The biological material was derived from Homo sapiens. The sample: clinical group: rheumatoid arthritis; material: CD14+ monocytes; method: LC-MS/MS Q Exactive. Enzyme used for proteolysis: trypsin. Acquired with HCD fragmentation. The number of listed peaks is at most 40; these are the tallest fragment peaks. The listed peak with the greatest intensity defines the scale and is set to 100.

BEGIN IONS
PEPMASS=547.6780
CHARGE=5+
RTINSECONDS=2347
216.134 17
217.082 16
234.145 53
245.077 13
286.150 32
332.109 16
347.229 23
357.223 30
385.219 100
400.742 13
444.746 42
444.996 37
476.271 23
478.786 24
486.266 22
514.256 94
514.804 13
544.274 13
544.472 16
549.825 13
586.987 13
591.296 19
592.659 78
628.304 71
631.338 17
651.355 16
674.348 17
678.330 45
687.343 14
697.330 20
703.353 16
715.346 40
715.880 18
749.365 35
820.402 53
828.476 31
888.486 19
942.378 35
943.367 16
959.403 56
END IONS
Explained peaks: 216.134: y2-H2O, 217.082: internal-SE, 234.145: y2, 245.077: internal-ED, 286.150: b2, 332.109: internal-SED, 347.229: y3, 357.223: a3, 385.219: b3, 476.271: y4, 544.274: parent-NH3 5+, 544.472: parent-NH3 5+ iso1, 591.296: y5, 592.659: y16 3+, 628.304: b5, 678.330: y6, 697.330: b6-H2O, 749.365: y7, 820.402: y8, 888.486: y16 2+, 942.378: b8-NH3, 959.403: b8
Best match: REVENSEDPKFREAVKAASDELSK
Certainty: very high, 99%
Calculated monoisotopic mass: 2733.3570 Da
Precursor mass error: -1.2 ppm
Protein match: Vinculin (VCL, P18206)
Observed mass: 2733.354 Da